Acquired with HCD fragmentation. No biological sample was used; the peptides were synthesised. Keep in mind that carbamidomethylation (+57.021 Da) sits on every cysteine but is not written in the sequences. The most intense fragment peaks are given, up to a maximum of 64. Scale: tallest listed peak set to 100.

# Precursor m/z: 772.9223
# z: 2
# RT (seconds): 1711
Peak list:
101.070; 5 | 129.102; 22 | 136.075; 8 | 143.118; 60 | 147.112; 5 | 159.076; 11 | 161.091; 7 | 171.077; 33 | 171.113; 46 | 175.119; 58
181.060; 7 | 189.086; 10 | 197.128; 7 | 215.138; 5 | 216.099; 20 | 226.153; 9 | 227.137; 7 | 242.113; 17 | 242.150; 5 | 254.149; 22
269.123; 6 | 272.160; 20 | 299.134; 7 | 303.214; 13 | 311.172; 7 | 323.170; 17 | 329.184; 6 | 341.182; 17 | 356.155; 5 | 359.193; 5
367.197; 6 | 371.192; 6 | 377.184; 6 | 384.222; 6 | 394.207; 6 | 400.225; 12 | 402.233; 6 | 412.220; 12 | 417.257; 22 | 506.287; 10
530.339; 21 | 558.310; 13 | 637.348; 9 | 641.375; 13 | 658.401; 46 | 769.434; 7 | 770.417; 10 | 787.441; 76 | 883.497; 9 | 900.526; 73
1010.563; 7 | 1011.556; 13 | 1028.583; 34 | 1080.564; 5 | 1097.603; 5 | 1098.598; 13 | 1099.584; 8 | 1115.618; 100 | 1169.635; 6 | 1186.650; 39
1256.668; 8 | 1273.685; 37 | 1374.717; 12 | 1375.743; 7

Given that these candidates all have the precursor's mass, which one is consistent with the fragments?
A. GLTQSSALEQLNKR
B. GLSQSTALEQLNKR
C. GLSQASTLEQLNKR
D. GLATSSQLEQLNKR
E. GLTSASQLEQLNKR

GLTSASQLEQLNKR, listed as E. Ion types: b and y; matched: 13 for A, 9 for B, 9 for C, 13 for D and 16 for E.

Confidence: very strong
Fragment ions:
immonium Q 101.07
a2+ 143.12
internal SA 159.08
internal TS-CO 161.09
internal TS-H2O 171.08
b2+ 171.11
y1+ 175.12
internal TS 189.09
internal LT-H2O 197.13
internal LT 215.14
internal SQ 216.10
internal QL 242.15
b3-H2O+ 254.15
b3+ 272.16
y2+ 303.21
internal SQL-H2O 311.17
internal SQL 329.18
b4-H2O+ 341.18
b4+ 359.19
internal QLE 371.19
b5-H2O+ 412.22
y3+ 417.26
y8-NH3++ 506.29
y4+ 530.34
y9++ 558.31
y11++ 637.35
y5-NH3+ 641.38
y5+ 658.40
y6-H2O+ 769.43
y6-NH3+ 770.42
y6+ 787.44
y7-NH3+ 883.50
y7+ 900.53
y8-NH3+ 1011.56
y8+ 1028.58
y9-H2O+ 1097.60
y9-NH3+ 1098.60
y9+ 1115.62
y10-NH3+ 1169.64
y10+ 1186.65
y11-NH3+ 1256.67
y11+ 1273.69